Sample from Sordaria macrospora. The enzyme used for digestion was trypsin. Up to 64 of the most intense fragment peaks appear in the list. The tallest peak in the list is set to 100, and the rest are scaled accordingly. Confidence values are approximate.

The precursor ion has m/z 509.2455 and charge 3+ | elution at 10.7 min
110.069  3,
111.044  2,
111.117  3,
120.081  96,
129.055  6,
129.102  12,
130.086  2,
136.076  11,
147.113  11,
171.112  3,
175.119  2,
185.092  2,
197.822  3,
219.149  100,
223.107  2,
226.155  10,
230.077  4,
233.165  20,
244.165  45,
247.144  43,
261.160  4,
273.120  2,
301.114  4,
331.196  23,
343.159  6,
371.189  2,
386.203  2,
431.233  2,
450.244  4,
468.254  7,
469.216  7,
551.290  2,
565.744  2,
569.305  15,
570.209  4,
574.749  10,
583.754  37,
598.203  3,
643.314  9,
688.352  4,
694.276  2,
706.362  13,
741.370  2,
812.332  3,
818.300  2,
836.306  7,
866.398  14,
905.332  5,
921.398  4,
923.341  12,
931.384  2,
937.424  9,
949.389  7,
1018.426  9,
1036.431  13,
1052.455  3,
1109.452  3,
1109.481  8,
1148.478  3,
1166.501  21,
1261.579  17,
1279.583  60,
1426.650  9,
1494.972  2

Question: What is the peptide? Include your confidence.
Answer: {"VFLGGDAC(+57.02)HTHSPK": 0.99}

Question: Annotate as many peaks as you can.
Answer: a2+ at 219.149; imm F at 120.081; y12+ at 1279.583; y2+ at 244.165; b2+ at 247.144; y11++ at 583.754; y3+ at 331.196; y11+ at 1166.501; internal FL-CO at 233.165; y12-H2O+ at 1261.579; y5+ at 569.305; y7+ at 866.398; y6+ at 706.362; y1-H2O+ at 129.102; y1+ at 147.113; y11-H2O++ at 574.749; y2-H2O+ at 226.155; y13+ at 1426.650; y8+ at 937.424; y10+ at 1109.481; y4+ at 468.254; y8++ at 469.216; internal LGGD at 343.159; internal GGD at 230.077; y6-H2O+ at 688.352; y4-H2O+ at 450.244; internal FL at 261.160; internal GGDA at 301.114; imm H at 110.069; internal LG at 171.112; y9+ at 1052.455; y11-H2O+ at 1148.478; y5-H2O+ at 551.290; internal SP at 185.092; y1-NH3+ at 130.086